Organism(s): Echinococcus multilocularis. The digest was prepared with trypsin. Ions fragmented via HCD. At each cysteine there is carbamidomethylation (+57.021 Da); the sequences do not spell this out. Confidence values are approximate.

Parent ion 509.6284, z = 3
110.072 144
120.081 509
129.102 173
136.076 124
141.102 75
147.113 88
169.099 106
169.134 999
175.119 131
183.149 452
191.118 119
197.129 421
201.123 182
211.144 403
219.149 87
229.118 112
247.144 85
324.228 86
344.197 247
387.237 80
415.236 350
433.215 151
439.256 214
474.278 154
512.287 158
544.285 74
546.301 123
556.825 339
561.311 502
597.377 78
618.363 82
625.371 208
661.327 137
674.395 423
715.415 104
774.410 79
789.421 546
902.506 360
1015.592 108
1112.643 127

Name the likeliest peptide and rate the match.
PVFAPLLDLSNGRK
Certainty: 0.99

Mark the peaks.
169.134  a2
789.421  y7
120.081  immonium F
561.311  y5
183.149  int(PL-CO)
674.395  y6
197.129  b2
211.144  int(PL)
902.506  y8
415.236  b4
556.825  y10++
344.197  b3
439.256  int(PLLD)
625.371  b6
201.123  int(LS)
129.102  y1-H2O
512.287  b5
474.278  y4
1112.643  y10
229.118  int(LD)
1015.592  y9
169.099  int(AP)
715.415  y13++
147.113  y1
219.149  int(VF-CO)
324.228  int(PLL)
247.144  int(VF)
387.237  a4
597.377  a6
141.102  int(AP-CO)
544.285  y5-NH3